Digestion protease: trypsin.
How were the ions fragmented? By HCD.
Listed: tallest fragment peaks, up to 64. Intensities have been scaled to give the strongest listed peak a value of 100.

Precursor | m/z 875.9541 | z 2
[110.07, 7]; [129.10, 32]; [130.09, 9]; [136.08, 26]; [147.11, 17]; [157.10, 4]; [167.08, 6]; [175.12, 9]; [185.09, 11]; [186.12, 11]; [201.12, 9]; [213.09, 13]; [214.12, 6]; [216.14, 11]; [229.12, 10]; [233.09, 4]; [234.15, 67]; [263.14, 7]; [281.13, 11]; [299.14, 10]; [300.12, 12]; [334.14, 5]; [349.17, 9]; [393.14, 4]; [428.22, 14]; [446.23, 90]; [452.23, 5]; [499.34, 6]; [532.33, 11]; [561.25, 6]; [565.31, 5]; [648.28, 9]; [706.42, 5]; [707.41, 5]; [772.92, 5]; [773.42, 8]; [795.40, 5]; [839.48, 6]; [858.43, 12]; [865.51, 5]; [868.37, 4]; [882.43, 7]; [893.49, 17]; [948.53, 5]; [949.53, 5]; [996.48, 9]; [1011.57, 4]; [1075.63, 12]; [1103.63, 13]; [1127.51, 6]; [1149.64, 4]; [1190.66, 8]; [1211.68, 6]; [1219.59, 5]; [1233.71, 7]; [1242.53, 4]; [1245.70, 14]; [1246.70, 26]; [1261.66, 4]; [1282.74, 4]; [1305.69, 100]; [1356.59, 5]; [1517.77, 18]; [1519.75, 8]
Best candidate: YVIRPYTPISDPDSK
Posterior probability: 0.99
Monoisotopic mass: 1749.8938 Da | Precursor error: -0.1 ppm | Matched intensity: 65% | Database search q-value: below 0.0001
Assignments:
m/z 129.10: y1-H2O
m/z 130.09: y1-NH3
m/z 136.08: imm(Y)
m/z 147.11: y1
m/z 185.09: int. DP-CO
m/z 201.12: int. IS
m/z 213.09: int. DP
m/z 216.14: y2-H2O
m/z 234.15: y2
m/z 263.14: b2
m/z 349.17: y3
m/z 428.22: y4-H2O
m/z 446.23: y4
m/z 532.33: b4
m/z 561.25: y5
m/z 858.43: y8
m/z 893.49: b7
m/z 1075.63: a9
m/z 1103.63: b9
m/z 1190.66: b10
m/z 1219.59: y11
m/z 1305.69: b11
m/z 1517.77: b13